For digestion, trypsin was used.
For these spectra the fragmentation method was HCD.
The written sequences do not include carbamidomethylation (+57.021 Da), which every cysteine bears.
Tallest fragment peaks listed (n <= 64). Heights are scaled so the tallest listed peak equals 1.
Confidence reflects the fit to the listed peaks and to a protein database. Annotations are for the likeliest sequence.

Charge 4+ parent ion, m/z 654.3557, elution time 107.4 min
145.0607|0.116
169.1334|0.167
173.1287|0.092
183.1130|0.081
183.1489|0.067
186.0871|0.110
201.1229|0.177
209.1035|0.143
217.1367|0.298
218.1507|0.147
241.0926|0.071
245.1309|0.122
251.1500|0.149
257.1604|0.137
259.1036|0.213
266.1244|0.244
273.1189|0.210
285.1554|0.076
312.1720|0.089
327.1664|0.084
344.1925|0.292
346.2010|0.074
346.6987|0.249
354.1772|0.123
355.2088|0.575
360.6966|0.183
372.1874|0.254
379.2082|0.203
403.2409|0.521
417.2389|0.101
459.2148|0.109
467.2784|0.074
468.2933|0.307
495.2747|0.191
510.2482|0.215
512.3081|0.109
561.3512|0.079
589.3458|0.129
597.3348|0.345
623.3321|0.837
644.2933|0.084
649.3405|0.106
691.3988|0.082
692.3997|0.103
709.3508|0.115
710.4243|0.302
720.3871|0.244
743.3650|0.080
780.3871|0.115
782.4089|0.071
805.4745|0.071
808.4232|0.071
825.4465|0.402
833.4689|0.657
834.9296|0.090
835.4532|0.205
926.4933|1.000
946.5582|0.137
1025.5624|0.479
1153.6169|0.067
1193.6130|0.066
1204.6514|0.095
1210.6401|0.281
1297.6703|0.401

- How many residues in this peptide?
  It contains 25 residues.

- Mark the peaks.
  218.1507 y2+ +AK
355.2088 y3+ +H
468.2933 y4+ +I
597.3348 y5+ +E
710.4243 y6+ +I
825.4465 y7+ +D
926.4933 y8+ +T
1025.5624 y9+ +V
1153.6169 y10+ +Q
1210.6401 y11+ +G
1297.6703 y12+ +S
649.3405 y12++
834.9296 y17++
245.1309 b2+ +IM
495.2747 b4+ +IH
623.3321 b5+ +Q
312.1720 b5++
720.3871 b6+ +P
360.6966 b6++
833.4689 b7+ +L
417.2389 b7++
946.5582 b8+ +L
1204.6514 b12+
201.1229 y2-NH3+
808.4232 y7-NH3+
1193.6130 y11-NH3+
782.4089 y16-H2O++
217.1367 a2+
467.2784 a4+
805.4745 a7+
145.0607 internal-SG
186.0871 internal-GQ
209.1035 internal-HA
251.1500 internal-IH
259.1036 internal-SGGG
266.1244 internal-HQ
273.1189 internal-SGQ
285.1554 internal-GQV
372.1874 internal-SGQV
379.2082 internal-IHQ
510.2482 internal-MIHQ

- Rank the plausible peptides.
  IMIHQPLLSGGGLSGQVTDIEIHAK (0.99)